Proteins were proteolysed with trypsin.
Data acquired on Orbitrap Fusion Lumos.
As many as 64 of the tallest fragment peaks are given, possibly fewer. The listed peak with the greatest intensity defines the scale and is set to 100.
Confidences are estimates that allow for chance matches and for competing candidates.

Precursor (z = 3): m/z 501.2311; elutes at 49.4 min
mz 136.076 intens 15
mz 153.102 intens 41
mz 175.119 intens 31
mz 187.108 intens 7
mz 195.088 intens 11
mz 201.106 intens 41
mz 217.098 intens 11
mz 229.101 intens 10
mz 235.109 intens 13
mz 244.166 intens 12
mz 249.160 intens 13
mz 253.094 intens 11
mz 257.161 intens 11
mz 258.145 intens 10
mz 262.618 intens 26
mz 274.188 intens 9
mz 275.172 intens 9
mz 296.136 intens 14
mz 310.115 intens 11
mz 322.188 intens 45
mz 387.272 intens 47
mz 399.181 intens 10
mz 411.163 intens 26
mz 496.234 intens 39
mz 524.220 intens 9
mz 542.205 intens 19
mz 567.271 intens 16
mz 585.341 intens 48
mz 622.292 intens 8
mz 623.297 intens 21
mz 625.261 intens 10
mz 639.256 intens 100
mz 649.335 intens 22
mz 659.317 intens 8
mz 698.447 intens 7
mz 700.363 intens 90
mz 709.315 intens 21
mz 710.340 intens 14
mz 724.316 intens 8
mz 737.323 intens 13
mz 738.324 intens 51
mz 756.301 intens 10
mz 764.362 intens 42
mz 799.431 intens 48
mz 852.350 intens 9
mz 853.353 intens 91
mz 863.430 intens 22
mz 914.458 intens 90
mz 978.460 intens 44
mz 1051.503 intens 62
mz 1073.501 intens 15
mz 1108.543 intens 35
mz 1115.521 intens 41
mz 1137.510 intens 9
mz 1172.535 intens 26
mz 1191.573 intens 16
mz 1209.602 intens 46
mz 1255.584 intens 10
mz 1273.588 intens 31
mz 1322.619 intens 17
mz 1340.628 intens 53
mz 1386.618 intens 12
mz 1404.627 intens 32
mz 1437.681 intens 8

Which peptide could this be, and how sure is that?
PMTGHDVDM[+15.9949]DLVR (confidence 99%)

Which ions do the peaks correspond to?
175.119 y1, 274.188 y2, 387.272 y3, 649.335 y5, 764.362 y6, 863.430 y7, 978.460 y8, 1115.521 y9, 1172.535 y10, 1273.588 y11, 1404.627 y12, 229.101 b2, 262.618 b5(2+), 639.256 b6, 738.324 b7, 853.353 b8, 257.161 y2-NH3, 700.363 y6-CH4SO, 799.431 y7-CH4SO, 914.458 y8-CH4SO, 1108.543 y10-CH4SO, 1255.584 y11-H2O, 1340.628 y12-CH4SO, 1386.618 y12-H2O, 201.106 a2, 195.088 int(GH), 253.094 int(HD), 296.136 int(TGH), 310.115 int(GHD), 411.163 int(TGHD)

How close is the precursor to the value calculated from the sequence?
Theoretical m/z = 501.2306, thus error = +0.9 ppm.

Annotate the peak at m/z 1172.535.
It is y10 at m/z 1172.535: the last 10 residues (GHDVDMDLVR), charge 1+.

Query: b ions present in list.
b2, b5, b6, b7 and b8.